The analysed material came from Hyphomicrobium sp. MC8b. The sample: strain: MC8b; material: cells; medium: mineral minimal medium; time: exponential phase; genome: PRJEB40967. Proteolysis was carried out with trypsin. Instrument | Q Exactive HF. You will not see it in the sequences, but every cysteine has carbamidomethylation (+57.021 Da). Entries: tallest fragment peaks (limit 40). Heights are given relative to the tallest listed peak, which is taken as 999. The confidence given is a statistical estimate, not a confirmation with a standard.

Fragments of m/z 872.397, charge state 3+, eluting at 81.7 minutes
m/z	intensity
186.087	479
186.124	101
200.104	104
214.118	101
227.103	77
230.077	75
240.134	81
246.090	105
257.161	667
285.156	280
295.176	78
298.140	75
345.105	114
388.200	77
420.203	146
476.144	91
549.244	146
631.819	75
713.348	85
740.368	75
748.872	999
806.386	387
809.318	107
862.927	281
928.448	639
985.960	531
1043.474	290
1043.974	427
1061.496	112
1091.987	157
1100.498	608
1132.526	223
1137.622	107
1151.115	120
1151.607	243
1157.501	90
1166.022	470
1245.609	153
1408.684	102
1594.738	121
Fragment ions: 420.203: y3 +NMR; 549.244: y4 +E; 631.819: y10++; 713.348: y11++ +Y; 748.872: y12++ +A; 806.386: y13++ +D; 862.927: y14++ +I; 928.448: y15++ +M; 985.960: y16++ +D; 1043.474: y17++ +D; 1100.498: y18++ +N; 1166.022: y19++ +M; 186.087: b3 +AGG; 285.156: b4 +V; 1061.496: y8-NH3; 1132.526: y9-NH3; 1245.609: y10-NH3; 1408.684: y11-NH3; 1594.738: y13-NH3; 1091.987: y18-NH3++; 1157.501: y19-NH3++; 257.161: a4; 214.118: GGV internal; 230.077: ND internal; 246.090: MN internal; 345.105: NDD internal; 476.144: MNDD internal; 1043.974: y17++ isotope
Likeliest peptide: AGGVMNDDMIDAYIALRMEENMR 99%
Calculated mass: 2614.1648 Da
Bond coverage: 13 of 22
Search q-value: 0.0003
Measured neutral mass: 2614.169 Da
Residues whose order the peaks leave open: A1-G3, I14-E19, N21-R23